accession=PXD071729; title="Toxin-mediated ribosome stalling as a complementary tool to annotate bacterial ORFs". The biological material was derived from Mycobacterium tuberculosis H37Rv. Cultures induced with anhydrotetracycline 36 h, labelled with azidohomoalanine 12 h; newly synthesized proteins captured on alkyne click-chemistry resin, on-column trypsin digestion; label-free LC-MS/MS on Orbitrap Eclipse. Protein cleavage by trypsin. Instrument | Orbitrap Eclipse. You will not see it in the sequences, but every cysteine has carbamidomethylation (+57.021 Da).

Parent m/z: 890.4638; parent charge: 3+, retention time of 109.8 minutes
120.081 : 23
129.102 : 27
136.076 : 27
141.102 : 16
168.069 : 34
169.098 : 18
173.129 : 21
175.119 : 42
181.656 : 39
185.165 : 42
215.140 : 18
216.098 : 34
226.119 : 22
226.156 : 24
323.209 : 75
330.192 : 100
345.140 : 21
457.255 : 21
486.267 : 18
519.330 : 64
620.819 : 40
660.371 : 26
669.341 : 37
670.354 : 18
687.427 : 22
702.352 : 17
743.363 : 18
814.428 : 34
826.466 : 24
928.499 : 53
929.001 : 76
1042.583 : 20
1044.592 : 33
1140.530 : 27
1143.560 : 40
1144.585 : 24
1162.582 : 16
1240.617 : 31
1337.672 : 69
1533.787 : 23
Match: SQESTLPAPPKPVPPPTMPATAMAPR [very likely, 90%]
PTMs: none | Chemical formula: C118H193N31O35S2 | Error: -0.8 ppm | Protein: Serine/threonine-protein kinase PknH (pknH, P9WI71) | Location: 291-316 | Order not fixed by the main ion series: S1-Q2, S4-P7, A8-K11, P12-V13, P16-M18, P19-P25
Fragment annotation:
175.119,y1
814.428,y8
1143.560,y11
1240.617,y12
620.819,y12++
1337.672,y13
669.341,y13++
1533.787,y15
216.098,b2
345.140,b3
743.363,b7
928.499,b18++
323.209,PPK internal
519.330,PPKPV internal
929.001,b18++ isotope